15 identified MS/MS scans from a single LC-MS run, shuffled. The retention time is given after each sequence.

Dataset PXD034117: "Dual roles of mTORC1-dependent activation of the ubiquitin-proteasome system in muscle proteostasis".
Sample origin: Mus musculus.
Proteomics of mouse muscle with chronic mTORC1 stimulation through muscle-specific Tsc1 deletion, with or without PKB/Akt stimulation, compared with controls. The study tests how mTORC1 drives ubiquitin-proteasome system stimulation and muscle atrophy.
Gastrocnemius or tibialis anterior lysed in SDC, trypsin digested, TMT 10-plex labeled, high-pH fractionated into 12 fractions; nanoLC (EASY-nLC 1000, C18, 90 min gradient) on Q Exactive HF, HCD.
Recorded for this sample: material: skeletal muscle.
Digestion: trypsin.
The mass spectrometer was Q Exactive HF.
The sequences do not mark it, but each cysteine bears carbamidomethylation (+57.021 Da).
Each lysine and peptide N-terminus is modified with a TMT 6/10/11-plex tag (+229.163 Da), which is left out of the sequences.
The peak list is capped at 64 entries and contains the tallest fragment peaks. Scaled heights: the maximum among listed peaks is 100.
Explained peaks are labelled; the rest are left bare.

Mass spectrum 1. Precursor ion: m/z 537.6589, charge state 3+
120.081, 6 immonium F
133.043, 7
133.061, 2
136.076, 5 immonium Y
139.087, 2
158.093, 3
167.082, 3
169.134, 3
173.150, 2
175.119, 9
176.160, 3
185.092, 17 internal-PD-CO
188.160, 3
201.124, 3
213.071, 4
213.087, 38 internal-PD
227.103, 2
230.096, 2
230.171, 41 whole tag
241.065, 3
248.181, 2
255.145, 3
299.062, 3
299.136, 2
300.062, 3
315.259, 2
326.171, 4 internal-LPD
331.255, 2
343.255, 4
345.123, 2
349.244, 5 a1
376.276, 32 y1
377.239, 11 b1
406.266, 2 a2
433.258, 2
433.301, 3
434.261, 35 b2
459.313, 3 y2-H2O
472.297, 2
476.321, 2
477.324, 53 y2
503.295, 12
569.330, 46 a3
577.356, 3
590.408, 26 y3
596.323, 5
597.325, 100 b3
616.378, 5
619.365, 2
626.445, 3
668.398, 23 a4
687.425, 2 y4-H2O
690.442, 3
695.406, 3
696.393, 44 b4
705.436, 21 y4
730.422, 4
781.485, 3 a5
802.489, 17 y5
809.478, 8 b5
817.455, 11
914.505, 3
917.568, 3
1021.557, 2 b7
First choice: FGYVLPDITK
Reliability: 99%
RT (min): 80.3

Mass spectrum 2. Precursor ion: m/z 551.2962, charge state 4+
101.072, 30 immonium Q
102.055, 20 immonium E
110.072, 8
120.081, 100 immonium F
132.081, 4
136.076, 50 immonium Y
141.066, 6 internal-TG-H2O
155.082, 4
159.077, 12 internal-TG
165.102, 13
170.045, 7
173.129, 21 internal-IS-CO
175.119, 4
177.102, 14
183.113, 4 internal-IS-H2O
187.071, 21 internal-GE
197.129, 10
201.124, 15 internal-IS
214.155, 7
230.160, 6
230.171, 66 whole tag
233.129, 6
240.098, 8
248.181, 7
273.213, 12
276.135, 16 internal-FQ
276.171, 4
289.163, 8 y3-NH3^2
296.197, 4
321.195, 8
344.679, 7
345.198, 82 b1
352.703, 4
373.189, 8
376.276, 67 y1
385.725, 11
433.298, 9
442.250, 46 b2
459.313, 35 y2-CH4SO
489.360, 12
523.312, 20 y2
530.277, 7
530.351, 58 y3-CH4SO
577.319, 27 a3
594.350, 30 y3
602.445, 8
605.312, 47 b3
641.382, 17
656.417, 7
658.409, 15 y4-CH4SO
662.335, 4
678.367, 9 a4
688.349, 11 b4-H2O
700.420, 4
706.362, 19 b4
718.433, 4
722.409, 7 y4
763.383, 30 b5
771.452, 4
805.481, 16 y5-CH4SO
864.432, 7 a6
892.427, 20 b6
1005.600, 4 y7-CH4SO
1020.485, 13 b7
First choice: DPYTGEQISLFQAM[+15.9949]K
Reliability: 99%
RT (min): 68.3

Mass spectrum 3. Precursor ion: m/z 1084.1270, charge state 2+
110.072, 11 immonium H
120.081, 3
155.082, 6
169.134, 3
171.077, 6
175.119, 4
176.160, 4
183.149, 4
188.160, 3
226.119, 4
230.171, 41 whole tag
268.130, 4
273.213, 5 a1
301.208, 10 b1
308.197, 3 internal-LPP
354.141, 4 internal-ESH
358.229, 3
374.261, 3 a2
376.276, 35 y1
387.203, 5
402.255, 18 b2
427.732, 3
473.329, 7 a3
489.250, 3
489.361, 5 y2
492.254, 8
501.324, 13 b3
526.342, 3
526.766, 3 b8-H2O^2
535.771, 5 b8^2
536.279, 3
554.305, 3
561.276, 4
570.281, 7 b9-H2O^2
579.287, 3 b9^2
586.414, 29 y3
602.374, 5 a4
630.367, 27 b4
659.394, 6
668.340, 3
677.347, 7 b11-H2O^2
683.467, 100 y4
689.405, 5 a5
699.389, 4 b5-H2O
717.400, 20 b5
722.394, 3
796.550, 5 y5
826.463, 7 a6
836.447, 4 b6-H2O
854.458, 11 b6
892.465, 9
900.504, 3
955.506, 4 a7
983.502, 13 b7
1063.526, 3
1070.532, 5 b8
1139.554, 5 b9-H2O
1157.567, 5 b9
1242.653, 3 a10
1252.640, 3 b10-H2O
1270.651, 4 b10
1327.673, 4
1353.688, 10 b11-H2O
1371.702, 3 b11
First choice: ATVESHESSLTLPPIK
Reliability: 99%
RT (min): 58.9

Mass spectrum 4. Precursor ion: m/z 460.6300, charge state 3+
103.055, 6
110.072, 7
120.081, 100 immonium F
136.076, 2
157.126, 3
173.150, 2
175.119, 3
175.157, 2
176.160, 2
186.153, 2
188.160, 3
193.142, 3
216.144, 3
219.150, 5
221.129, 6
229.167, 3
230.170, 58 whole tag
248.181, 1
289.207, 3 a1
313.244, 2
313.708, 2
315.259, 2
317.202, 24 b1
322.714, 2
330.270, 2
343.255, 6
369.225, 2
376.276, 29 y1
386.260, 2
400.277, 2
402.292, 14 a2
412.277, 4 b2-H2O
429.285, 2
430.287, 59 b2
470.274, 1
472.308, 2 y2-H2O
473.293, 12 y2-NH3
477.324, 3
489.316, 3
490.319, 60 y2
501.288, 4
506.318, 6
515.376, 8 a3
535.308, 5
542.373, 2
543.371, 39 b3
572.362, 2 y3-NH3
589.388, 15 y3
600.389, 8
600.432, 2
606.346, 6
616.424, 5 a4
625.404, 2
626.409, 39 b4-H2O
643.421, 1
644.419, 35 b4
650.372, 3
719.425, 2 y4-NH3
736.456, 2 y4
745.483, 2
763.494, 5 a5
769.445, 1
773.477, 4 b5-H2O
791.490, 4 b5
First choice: SLITFVNK
Reliability: 99%
RT (min): 68.0

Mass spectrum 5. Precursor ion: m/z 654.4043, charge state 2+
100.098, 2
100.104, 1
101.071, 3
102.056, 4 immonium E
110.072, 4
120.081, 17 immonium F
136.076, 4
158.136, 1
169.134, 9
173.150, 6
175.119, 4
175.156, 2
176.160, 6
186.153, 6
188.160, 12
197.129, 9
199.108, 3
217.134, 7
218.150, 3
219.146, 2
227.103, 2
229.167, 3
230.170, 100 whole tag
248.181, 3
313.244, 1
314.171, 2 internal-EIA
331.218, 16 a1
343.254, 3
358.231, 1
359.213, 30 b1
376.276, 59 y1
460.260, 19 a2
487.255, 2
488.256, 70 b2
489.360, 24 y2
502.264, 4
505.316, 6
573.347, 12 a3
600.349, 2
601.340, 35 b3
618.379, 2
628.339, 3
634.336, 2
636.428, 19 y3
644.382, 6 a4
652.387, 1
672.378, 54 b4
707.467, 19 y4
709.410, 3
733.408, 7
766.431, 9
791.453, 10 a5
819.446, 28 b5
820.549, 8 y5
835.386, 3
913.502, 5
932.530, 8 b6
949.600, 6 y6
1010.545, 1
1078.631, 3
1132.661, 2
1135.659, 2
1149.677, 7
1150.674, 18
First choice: EEIAFLK
Reliability: 85%
Runners-up: EELAFLK (confidence 15%)
RT (min): 66.1

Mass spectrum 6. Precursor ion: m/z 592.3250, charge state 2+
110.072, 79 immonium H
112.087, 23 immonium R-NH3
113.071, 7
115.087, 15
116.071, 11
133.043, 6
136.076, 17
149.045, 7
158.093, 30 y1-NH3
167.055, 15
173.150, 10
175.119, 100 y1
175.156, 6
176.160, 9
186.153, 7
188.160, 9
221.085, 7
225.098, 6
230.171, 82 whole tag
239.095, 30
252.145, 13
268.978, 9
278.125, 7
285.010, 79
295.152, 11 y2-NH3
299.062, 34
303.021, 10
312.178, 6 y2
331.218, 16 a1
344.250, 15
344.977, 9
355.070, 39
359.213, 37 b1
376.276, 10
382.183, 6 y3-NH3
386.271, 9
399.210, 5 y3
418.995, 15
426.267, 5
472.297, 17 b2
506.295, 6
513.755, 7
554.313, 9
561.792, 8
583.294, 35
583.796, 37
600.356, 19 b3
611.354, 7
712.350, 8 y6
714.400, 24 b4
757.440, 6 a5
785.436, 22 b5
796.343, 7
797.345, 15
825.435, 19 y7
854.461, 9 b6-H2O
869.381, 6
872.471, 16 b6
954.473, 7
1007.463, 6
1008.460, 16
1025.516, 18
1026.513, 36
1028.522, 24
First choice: EIQNASHR
Reliability: 99%
RT (min): 15.9

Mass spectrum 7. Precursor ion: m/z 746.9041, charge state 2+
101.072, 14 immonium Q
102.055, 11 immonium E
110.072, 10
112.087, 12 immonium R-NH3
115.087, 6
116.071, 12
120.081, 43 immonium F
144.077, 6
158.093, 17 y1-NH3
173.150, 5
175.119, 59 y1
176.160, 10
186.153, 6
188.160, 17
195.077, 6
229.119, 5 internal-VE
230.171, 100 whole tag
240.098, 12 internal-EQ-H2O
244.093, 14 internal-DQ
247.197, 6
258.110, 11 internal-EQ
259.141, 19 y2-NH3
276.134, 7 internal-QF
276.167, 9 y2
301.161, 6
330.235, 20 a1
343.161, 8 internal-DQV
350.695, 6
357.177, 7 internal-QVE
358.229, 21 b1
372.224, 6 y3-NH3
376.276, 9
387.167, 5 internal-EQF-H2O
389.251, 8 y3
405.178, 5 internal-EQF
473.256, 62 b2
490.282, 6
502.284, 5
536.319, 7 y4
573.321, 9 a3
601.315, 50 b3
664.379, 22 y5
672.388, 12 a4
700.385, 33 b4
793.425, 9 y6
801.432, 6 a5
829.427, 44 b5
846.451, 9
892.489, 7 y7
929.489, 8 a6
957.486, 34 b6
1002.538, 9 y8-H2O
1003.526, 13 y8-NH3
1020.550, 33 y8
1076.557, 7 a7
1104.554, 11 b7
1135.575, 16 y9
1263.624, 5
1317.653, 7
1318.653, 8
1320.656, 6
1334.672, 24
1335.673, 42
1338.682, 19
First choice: QDQVEQFLTR
Reliability: 99%
RT (min): 53.8

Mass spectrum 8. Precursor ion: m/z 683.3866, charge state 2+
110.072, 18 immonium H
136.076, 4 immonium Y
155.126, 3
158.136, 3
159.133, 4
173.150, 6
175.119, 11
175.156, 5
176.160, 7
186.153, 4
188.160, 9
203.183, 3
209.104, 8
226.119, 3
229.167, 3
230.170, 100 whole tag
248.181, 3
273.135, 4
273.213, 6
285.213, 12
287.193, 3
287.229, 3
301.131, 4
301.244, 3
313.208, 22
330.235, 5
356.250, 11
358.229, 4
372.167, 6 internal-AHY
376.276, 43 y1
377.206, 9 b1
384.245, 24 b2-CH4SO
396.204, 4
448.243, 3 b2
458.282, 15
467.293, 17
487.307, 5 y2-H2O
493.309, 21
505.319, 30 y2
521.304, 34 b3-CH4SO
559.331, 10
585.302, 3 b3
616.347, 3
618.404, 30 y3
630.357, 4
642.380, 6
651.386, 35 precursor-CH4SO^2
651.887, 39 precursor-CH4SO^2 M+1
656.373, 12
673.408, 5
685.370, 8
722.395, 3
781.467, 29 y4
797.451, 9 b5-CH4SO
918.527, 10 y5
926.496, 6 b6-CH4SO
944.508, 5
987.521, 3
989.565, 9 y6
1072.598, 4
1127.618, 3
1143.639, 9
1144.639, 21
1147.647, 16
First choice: M[+15.9949]AHYLEK
Reliability: 99%
RT (min): 25.8

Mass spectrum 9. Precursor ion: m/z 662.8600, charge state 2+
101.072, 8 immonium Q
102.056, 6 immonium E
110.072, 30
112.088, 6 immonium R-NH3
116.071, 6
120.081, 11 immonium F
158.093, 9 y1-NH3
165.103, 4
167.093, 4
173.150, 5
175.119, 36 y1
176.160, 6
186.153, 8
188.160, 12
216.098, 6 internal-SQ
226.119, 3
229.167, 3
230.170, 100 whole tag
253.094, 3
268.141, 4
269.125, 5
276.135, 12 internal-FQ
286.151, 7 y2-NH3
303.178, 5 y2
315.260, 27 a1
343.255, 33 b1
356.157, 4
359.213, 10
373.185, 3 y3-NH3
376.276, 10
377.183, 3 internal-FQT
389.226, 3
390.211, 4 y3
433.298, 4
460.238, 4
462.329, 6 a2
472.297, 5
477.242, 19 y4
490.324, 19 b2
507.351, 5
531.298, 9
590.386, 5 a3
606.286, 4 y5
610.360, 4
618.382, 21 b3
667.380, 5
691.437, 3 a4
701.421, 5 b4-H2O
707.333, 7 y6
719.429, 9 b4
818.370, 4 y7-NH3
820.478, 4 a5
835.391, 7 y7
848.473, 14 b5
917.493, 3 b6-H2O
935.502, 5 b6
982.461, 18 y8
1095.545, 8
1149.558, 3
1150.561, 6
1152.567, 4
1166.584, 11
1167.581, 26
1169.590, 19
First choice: LFQTESSQR
Reliability: 99%
RT (min): 36.0

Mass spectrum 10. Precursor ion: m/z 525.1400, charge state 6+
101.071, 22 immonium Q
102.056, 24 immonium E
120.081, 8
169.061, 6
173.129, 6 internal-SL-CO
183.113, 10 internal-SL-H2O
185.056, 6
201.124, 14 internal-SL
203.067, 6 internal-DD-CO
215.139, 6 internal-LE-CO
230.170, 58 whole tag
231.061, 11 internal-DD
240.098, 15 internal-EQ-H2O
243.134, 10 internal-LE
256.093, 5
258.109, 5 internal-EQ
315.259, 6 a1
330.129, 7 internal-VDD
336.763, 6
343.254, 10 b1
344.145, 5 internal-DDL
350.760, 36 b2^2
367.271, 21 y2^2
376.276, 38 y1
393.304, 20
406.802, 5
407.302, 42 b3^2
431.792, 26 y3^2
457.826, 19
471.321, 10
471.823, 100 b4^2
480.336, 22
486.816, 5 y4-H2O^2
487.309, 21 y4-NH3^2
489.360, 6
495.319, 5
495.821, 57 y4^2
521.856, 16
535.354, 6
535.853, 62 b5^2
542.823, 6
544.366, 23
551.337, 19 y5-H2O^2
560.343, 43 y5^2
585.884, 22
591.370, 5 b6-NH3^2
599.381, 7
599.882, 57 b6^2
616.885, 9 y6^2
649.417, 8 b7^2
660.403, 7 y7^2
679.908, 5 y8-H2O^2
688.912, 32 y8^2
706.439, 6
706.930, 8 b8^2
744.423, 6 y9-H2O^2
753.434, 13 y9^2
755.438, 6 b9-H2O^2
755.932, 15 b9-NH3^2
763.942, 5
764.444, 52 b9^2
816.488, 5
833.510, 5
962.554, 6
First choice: IKLEQQVDDLEGSLEQEKK
Reliability: 90%
RT (min): 71.9

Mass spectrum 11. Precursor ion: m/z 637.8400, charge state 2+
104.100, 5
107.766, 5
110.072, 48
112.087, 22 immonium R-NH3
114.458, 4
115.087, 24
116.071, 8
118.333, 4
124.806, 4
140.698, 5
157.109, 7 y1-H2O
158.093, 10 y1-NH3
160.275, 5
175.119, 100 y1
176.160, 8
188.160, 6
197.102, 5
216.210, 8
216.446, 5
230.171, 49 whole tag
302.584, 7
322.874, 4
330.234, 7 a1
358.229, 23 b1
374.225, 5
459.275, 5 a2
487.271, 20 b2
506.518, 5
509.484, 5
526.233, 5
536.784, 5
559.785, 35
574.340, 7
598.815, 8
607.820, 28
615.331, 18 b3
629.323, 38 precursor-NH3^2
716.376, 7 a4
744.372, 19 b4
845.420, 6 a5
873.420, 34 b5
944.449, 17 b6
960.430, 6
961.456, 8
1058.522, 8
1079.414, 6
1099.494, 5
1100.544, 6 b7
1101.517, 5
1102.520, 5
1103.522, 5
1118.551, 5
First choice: QEQEEARR
Reliability: 99%
RT (min): 10.3

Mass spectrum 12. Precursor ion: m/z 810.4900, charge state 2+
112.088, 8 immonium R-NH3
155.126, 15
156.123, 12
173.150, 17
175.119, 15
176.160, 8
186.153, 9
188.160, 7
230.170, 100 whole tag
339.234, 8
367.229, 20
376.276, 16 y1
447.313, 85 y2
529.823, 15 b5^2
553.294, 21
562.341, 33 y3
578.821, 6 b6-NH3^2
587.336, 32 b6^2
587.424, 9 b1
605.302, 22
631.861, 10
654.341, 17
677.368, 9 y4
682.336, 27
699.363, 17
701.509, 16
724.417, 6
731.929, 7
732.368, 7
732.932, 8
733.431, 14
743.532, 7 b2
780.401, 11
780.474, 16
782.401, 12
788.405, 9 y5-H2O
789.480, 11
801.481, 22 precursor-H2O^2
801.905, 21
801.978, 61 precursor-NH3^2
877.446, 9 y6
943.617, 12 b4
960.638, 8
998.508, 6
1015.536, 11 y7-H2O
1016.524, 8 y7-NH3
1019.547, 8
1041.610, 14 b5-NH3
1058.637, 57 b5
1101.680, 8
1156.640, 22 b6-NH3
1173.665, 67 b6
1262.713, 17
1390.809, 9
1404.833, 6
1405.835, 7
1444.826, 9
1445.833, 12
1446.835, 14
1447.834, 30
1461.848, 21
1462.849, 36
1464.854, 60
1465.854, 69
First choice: KRAEDDAK
Reliability: 99%
RT (min): 18.8

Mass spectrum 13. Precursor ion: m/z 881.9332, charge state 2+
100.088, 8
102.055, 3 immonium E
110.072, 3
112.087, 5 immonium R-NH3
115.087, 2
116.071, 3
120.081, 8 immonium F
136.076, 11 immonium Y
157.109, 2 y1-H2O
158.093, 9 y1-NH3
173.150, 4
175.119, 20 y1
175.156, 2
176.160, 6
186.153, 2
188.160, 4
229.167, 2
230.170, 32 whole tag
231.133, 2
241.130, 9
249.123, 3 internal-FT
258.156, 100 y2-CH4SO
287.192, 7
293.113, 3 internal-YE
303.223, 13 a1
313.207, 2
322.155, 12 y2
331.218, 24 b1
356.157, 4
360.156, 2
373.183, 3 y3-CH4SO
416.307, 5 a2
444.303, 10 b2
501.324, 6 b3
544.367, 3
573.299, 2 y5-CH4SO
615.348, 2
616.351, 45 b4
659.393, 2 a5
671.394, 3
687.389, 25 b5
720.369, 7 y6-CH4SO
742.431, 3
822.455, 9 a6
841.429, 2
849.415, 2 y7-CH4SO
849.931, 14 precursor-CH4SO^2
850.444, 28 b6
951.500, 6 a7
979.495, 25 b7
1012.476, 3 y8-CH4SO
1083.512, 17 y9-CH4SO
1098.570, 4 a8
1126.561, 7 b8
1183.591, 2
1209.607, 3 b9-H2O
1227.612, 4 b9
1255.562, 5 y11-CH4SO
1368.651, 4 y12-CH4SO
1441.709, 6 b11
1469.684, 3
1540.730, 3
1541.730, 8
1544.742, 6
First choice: TLGDAYEFTVDM[+15.9949]R
Reliability: 99%
RT (min): 58.9

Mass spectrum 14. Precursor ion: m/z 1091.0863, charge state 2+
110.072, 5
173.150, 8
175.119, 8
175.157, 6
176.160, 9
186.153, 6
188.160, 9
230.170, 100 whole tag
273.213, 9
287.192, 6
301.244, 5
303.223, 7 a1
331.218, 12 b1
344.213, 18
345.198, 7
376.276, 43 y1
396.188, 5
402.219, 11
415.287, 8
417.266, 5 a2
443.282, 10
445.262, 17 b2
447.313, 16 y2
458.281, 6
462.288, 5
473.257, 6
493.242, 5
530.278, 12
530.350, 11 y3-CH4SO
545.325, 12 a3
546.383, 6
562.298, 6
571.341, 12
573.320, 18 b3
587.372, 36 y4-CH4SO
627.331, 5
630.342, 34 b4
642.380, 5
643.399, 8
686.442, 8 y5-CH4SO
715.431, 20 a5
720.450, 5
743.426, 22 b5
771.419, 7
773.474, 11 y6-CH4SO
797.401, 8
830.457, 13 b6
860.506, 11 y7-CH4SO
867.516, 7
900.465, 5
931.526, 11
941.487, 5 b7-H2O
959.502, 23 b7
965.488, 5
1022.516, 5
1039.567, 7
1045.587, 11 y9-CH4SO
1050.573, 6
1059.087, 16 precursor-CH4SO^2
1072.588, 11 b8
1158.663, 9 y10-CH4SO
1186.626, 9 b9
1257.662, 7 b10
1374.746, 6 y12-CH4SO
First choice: TNQGISELNASSVGM[+15.9949]AK
Reliability: 99%
RT (min): 46.7

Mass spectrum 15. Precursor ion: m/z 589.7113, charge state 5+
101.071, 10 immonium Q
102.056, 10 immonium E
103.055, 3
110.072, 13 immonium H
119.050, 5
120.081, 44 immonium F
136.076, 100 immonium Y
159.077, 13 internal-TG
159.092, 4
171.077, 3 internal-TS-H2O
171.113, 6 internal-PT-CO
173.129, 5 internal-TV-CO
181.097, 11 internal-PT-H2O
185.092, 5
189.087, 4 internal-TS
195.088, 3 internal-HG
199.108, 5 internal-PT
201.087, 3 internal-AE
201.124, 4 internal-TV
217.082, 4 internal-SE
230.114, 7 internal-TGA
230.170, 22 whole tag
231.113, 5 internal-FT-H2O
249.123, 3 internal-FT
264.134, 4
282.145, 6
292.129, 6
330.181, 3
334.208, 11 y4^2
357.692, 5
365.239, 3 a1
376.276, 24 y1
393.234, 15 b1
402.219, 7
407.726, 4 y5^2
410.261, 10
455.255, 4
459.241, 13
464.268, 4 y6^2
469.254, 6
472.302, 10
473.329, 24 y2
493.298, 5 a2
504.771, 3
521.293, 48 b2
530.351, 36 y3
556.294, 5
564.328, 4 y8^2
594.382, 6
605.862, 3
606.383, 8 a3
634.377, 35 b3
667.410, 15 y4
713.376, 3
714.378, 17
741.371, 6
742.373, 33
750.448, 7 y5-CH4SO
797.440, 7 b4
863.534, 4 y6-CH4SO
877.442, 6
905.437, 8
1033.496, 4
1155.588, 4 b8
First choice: YQLYTGAEPTTSEFTVLM[+15.9949]HGPK
Reliability: 99%
RT (min): 66.0